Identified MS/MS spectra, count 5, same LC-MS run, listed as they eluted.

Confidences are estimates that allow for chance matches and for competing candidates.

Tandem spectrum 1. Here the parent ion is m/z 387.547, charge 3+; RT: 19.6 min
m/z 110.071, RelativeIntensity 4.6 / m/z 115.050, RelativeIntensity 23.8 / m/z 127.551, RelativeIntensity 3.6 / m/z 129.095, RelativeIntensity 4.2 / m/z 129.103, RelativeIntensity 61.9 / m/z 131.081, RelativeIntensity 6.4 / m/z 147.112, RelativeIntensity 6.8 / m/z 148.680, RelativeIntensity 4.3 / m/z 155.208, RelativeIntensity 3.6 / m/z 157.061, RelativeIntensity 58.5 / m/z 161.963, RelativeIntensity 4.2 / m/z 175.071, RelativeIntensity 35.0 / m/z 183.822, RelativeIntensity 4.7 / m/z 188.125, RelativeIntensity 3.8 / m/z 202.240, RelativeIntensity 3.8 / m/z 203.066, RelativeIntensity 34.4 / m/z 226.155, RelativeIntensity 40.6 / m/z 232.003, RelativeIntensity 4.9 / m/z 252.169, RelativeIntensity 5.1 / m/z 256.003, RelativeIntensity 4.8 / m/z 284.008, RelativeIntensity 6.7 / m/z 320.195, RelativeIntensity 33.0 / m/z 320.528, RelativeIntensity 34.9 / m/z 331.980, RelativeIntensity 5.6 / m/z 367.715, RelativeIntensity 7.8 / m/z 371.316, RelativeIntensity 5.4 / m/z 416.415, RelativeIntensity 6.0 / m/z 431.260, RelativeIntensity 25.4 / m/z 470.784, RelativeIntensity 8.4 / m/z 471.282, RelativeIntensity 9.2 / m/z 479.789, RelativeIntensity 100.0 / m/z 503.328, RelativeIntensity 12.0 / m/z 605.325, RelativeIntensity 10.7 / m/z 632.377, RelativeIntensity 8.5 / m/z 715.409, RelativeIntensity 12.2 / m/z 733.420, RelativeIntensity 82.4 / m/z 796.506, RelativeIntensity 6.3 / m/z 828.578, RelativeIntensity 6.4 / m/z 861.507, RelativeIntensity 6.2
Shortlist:
* SDPKTESLRK, 0.99
Bonds covered: 6 of 9; Organism: Homo sapiens
Peak identities:
147.112: y(1) +K
503.328: y(4) +SLR
252.169: y(4)^2
632.377: y(5) +E
733.420: y(6) +T
861.507: y(7) +K
431.260: y(7)^2
479.789: y(8)^2 +P
320.195: y(8)^3
203.066: b(2) +SD
129.103: y(1)-H2O
715.409: y(6)-H2O
470.784: y(8)-H2O^2
471.282: y(8)-NH3^2
175.071: a(2)
226.155: internal PK
320.528: y(8)^3+i

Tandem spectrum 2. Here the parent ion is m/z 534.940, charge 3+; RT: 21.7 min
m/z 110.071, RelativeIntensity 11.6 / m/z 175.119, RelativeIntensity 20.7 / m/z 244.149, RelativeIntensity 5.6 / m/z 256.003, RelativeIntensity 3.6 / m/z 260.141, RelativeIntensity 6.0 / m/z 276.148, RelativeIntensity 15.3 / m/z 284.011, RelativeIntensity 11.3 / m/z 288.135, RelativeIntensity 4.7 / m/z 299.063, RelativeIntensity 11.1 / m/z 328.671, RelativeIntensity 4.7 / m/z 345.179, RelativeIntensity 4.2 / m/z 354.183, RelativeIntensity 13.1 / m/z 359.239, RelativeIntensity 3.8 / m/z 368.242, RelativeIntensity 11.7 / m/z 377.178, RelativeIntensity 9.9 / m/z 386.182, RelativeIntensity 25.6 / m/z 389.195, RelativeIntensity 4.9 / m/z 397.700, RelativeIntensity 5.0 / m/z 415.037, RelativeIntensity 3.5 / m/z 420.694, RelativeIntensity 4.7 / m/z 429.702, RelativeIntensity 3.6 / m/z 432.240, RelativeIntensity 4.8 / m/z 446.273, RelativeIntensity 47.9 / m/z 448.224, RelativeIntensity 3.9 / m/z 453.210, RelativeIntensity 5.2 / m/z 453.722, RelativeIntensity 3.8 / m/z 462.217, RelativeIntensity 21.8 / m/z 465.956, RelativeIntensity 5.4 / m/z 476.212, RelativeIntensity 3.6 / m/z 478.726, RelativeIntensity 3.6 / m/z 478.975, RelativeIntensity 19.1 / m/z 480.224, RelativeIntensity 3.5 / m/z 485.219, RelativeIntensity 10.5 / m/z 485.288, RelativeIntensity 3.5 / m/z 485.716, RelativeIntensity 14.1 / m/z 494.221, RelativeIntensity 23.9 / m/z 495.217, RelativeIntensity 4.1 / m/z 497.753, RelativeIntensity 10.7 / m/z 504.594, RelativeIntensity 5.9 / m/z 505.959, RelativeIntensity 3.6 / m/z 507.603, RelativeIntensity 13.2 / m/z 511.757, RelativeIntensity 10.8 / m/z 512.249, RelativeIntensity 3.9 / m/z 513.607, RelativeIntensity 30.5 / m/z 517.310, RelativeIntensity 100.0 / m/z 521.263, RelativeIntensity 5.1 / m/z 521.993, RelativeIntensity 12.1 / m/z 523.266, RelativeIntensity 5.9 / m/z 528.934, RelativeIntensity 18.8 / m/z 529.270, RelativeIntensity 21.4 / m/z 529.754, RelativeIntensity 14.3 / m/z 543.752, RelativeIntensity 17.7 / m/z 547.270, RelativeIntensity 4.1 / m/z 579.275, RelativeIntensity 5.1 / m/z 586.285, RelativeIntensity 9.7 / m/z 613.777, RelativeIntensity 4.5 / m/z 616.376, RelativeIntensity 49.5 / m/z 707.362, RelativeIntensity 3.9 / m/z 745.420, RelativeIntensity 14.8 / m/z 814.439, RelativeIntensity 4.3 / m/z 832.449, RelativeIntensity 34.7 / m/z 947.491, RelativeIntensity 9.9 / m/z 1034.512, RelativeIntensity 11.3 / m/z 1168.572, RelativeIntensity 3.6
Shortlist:
* M(ox)RKHSDSEVASLAR, 0.99
Bonds covered: 10 of 13; Organism: Homo sapiens
Peak identities:
175.119: y(1) +R
359.239: y(3) +LA
446.273: y(4) +S
517.310: y(5) +A
616.376: y(6) +V
745.420: y(7) +E
832.449: y(8) +S
947.491: y(9) +D
1034.512: y(10) +S
586.285: y(11)^2 +H
432.240: b(3) +M(ox)RK
328.671: b(5)^2 +HS
386.182: b(6)^2 +D
429.702: b(7)^2 +S
494.221: b(8)^2 +E
543.752: b(9)^2 +V
579.275: b(10)^2 +A
814.439: y(8)-H2O
368.242: b(3)-CH4SO
707.362: b(6)-CH4SO
377.178: b(6)-H2O^2
420.694: b(7)-H2O^2
485.219: b(8)-H2O^2
613.777: b(11)-H2O^2
276.148: a(2)
513.607: precursor-CH4SO^3
528.934: precursor-H2O^3
529.270: precursor-NH3^3
110.071: H immonium

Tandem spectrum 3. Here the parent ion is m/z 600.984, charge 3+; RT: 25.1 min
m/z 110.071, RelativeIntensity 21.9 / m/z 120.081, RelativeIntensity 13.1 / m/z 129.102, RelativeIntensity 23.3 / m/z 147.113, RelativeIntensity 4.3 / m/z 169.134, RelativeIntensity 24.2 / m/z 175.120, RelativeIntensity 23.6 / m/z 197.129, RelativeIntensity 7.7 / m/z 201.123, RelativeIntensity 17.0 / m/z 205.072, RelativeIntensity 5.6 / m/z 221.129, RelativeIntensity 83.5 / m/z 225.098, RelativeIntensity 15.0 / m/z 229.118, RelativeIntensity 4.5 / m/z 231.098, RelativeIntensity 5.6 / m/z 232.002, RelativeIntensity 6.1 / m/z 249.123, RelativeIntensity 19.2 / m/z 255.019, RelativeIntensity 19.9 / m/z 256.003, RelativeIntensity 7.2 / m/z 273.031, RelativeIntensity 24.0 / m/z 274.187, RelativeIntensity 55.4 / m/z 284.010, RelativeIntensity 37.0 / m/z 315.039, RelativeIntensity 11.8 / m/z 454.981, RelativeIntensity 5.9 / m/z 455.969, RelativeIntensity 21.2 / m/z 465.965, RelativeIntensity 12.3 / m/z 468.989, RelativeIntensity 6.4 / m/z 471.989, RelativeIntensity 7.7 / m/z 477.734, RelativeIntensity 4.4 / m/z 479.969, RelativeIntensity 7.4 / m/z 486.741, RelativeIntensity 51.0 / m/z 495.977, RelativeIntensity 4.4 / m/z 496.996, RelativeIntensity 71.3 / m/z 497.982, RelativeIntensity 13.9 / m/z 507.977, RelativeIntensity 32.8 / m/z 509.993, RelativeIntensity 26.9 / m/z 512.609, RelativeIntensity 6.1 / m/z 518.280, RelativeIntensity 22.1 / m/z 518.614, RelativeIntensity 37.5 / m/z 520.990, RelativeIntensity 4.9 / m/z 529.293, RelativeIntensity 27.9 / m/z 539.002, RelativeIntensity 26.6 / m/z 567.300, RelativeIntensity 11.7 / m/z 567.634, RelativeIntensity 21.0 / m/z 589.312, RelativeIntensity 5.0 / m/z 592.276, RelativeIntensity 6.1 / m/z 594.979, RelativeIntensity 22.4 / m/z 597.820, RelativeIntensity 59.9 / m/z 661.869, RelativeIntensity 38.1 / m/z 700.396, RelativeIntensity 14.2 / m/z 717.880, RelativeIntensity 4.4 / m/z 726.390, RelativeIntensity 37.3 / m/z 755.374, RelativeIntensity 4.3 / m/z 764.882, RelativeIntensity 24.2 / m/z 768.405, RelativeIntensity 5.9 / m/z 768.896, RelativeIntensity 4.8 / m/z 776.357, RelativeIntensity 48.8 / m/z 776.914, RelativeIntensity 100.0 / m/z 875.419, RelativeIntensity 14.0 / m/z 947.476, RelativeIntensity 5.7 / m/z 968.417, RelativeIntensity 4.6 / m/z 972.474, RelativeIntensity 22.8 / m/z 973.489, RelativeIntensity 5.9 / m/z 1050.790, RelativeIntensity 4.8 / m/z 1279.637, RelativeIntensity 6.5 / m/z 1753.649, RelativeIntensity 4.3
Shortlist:
* TFTEKHSNRPSIEVR, 0.99
Bonds covered: 9 of 14; Organism: Homo sapiens
Peak identities:
175.120: y(1) +R
274.187: y(2) +V
700.396: y(6)
529.293: y(9)^2 +SNR
597.820: y(10)^2 +H
661.869: y(11)^2 +K
726.390: y(12)^2 +E
776.914: y(13)^2 +T
518.280: y(13)^3
567.300: y(14)^3 +F
249.123: b(2) +TF
589.312: y(10)-NH3^2
717.880: y(12)-NH3^2
768.405: y(13)-NH3^2
755.374: b(13)-H2O^2
221.129: a(2)
594.979: precursor-H2O^3
201.123: internal SI
225.098: internal HS
229.118: internal EV
231.098: internal TE
110.071: H immonium
120.081: F immonium
518.614: y(13)^3+i
567.634: y(14)^3+i

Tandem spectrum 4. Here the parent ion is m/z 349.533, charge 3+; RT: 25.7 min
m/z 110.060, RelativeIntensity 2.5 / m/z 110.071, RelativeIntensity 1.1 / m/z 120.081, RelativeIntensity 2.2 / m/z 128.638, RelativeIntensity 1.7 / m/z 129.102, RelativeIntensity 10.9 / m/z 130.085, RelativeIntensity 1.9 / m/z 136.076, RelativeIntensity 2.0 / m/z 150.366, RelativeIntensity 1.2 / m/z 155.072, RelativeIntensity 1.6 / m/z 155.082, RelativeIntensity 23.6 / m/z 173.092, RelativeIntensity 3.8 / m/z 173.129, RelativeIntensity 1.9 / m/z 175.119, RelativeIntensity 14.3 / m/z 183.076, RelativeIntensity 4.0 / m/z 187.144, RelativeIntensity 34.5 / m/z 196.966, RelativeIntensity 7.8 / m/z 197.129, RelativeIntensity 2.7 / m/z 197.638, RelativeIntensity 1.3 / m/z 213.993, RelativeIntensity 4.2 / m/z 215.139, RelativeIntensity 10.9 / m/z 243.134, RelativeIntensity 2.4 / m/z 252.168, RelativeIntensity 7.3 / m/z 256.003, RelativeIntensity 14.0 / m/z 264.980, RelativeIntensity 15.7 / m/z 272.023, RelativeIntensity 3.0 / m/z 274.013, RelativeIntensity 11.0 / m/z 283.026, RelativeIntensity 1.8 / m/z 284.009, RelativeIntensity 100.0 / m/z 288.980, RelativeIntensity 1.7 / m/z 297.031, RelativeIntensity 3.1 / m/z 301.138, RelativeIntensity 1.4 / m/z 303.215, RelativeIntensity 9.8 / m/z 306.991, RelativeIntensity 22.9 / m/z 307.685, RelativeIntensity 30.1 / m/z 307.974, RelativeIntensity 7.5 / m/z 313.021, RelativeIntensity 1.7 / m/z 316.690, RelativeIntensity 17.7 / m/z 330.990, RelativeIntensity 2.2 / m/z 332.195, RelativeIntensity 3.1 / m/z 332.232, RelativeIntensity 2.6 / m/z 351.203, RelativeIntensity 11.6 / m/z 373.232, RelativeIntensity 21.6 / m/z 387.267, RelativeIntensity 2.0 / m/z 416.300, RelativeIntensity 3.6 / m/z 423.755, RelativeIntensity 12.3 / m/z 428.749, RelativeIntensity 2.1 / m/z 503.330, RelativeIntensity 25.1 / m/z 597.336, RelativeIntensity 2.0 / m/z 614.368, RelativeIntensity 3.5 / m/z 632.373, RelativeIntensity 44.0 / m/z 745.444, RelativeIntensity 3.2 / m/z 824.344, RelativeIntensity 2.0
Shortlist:
* Q(deam)ATIESLKR, 0.99
Bonds covered: 7 of 8; Organism: Homo sapiens
Peak identities:
175.119: y(1) +R
303.215: y(2) +K
416.300: y(3) +L
503.330: y(4) +S
252.168: y(4)^2
632.373: y(5) +E
316.690: y(5)^2
373.232: y(6)^2 +I
423.755: y(7)^2 +T
614.368: y(5)-H2O
307.685: y(5)-H2O^2
183.076: b(2)-H2O
173.092: a(2)

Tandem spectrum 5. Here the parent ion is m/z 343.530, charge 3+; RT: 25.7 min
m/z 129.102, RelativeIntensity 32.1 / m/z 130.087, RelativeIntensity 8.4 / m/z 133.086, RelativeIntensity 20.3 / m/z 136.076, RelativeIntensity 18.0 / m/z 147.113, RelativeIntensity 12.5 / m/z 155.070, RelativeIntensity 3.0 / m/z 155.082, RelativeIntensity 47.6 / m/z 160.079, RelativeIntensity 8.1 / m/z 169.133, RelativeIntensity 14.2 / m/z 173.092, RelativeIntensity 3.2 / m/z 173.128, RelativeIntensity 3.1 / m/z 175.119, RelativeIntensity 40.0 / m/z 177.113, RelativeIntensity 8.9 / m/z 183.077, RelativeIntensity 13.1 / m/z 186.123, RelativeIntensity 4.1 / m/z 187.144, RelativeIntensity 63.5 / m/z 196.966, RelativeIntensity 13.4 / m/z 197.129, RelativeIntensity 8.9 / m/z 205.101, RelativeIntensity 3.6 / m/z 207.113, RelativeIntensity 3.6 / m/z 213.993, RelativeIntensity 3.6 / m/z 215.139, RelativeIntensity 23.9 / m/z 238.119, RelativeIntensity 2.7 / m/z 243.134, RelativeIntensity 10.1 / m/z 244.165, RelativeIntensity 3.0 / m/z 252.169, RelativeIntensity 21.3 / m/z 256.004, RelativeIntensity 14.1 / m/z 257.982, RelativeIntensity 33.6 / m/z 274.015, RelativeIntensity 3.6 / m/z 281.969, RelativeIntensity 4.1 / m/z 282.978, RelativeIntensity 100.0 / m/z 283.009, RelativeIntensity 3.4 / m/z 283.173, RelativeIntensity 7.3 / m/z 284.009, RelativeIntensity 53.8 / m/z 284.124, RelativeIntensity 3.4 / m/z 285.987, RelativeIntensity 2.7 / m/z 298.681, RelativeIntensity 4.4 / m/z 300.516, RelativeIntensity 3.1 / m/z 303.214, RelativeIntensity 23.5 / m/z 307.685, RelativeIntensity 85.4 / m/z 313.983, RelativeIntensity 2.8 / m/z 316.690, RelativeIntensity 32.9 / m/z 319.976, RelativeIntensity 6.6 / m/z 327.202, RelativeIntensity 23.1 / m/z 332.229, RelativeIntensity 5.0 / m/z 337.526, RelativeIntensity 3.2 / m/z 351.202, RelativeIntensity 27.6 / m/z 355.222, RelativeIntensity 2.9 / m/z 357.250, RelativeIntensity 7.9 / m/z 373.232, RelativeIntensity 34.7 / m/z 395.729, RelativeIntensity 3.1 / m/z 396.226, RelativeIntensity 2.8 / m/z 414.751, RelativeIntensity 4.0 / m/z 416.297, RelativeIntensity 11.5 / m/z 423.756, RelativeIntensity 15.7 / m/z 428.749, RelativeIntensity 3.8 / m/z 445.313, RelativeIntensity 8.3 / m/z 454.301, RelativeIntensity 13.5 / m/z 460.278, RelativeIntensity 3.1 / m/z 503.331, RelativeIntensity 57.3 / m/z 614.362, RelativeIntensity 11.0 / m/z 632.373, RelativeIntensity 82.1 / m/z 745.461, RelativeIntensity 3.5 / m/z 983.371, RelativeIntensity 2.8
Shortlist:
* (pyro)-QATIESLKR, 0.99
Bonds covered: 7 of 8; Organism: Homo sapiens
Peak identities:
175.119: y(1) +R
303.214: y(2) +K
416.297: y(3) +L
503.331: y(4) +S
252.169: y(4)^2
632.373: y(5) +E
316.690: y(5)^2
745.461: y(6) +I
373.232: y(6)^2
423.756: y(7)^2 +T
183.077: b(2) +(pyro)-QA
284.124: b(3) +T
614.362: y(5)-H2O
307.685: y(5)-H2O^2
414.751: y(7)-H2O^2
155.082: a(2)
337.526: precursor-H2O^3
173.092: internal AT
187.144: internal TI-CO
197.129: internal TI-H2O
215.139: internal TI
243.134: internal IE

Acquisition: Organism of origin: Homo sapiens. Proteins were digested with trypsin. Ions fragmented via HCD.